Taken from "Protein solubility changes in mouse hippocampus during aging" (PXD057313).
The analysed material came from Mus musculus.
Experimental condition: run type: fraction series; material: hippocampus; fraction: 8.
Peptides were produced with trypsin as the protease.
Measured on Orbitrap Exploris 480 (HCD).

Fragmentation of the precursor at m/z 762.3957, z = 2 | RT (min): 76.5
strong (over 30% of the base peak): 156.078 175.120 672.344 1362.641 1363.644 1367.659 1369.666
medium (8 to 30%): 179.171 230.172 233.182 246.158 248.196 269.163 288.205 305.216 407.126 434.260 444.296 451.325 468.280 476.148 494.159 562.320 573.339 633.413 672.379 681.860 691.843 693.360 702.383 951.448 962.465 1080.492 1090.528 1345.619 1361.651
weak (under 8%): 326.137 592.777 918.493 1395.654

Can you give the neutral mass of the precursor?
It comes to 1522.777 Da, via (m/z − 1.00728) × 2.

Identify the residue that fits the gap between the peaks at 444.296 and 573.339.
Taking the difference yields 129.043, in agreement with glutamate (E), residue mass 129.043.

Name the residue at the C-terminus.
Arginine, i.e. R.

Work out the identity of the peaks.
175.120 y1
1080.492 b6
444.296 y4
562.320 b2
1090.528 y9
434.260 b1
693.360 b3
573.339 y5
702.383 y6
305.216 intact tag
951.448 b5
246.158 y2
962.465 y8

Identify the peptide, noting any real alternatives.
- (+304.21)-EQMEEEVVAR, very high

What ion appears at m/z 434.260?
Ion: b1. m/z: 434.260. Corresponds to the first residue (E), charge 1+.

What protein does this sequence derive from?
Myosin-14 (Myh14, Q6URW6), residues 1371 to 1380.

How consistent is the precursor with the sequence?
Computed m/z 762.3884, giving +9.6 ppm error.